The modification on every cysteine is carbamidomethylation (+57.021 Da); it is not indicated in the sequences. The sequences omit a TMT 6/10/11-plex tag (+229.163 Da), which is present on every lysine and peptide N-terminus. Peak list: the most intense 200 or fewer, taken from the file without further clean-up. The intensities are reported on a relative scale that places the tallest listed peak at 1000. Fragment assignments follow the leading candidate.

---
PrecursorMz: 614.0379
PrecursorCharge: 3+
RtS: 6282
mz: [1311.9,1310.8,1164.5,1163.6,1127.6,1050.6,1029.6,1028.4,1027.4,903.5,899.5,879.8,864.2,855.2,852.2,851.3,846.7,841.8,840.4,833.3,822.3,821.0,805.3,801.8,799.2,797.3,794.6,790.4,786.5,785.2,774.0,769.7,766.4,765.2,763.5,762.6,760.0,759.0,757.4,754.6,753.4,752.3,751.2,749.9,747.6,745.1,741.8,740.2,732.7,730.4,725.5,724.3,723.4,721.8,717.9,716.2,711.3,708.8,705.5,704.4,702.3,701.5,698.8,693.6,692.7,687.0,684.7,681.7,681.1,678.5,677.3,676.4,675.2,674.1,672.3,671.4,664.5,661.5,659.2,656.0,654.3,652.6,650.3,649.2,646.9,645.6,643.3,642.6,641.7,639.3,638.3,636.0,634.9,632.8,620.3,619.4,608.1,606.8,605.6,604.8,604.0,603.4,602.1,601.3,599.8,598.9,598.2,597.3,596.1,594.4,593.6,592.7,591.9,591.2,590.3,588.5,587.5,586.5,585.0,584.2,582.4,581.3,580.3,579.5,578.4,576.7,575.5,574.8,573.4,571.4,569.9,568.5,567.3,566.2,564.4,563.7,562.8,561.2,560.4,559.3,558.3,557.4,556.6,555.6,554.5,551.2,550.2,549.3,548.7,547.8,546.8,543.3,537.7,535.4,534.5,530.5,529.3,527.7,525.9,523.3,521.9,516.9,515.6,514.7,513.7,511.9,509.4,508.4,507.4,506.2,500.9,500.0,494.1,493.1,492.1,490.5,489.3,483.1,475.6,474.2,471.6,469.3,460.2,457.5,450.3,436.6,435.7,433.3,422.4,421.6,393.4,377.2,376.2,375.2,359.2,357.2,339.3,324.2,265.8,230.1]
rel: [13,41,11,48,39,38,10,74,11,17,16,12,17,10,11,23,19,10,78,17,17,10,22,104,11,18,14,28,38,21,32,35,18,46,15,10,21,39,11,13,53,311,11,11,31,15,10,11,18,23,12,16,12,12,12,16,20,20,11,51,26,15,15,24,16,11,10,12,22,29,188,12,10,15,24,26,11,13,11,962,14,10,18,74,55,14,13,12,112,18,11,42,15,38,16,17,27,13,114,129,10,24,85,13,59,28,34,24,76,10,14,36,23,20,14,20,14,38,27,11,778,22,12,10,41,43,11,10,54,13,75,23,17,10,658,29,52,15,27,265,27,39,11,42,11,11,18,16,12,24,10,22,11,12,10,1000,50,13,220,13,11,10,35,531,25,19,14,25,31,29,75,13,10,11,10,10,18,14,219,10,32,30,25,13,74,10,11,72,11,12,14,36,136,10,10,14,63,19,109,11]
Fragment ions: y1 376.2, y2 433.3, y3 530.5, y3^2 265.8, y4 677.3, y5 790.4, y7^2 500.9, y10^2 641.7, b3 559.3, b6 840.4, b8 1050.6, b8^2 525.9, b9 1163.6, b9^2 582.4, b10 1310.8, b10^2 656.0, y1 isotope 377.2, b3 isotope 560.4, y4 isotope 678.5, b9 isotope 1164.5, b10 isotope 1311.9
Suggested sequence: ESLPPSPLLFPGK
Est. probability: 0.99
Molecular formula: C82[13C]8H144N16[15N]2O22; Precursor error: +0.4 ppm; Share of listed intensity explained: 42%; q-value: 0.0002; From protein: NHL repeat-containing protein 2 (Nhlrc2, Q8BZW8); Protein positions: 216-228; Taxon: Mus musculus; Order taken from the database: E1-L3, P4-S6, P7-L8

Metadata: The sample comes from Mus musculus. Protein cleavage by trypsin. Peptides were fragmented with CID and the spectra were recorded on Orbitrap Fusion Lumos. Fragments were measured at unit resolution, so match them within 0.5 m/z.